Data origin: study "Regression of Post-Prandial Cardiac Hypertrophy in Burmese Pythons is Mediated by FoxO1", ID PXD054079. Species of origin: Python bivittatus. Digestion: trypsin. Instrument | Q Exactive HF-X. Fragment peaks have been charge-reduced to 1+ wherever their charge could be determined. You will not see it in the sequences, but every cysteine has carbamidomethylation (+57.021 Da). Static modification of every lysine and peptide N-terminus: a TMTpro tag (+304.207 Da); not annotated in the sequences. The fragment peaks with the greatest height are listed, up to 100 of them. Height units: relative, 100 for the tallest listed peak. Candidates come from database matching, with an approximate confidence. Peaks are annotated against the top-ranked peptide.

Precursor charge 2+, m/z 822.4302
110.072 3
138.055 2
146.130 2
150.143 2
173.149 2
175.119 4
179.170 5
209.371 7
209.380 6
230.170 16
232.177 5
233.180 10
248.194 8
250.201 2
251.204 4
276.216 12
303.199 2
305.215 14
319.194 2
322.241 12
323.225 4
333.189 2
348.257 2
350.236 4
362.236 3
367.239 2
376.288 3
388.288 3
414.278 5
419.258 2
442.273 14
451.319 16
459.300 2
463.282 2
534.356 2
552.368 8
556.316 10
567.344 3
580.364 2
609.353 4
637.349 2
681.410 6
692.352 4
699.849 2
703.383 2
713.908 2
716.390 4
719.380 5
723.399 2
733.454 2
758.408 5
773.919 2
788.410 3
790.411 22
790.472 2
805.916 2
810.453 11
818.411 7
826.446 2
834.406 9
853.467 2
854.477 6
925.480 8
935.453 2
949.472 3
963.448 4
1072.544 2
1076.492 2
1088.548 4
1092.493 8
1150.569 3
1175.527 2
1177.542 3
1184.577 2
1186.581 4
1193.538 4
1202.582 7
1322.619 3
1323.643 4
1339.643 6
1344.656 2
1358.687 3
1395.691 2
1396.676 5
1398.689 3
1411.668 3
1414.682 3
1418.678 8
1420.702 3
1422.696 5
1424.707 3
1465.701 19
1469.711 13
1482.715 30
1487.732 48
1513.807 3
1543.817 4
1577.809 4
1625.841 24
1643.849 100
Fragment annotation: no assignments
Candidates, best first: none found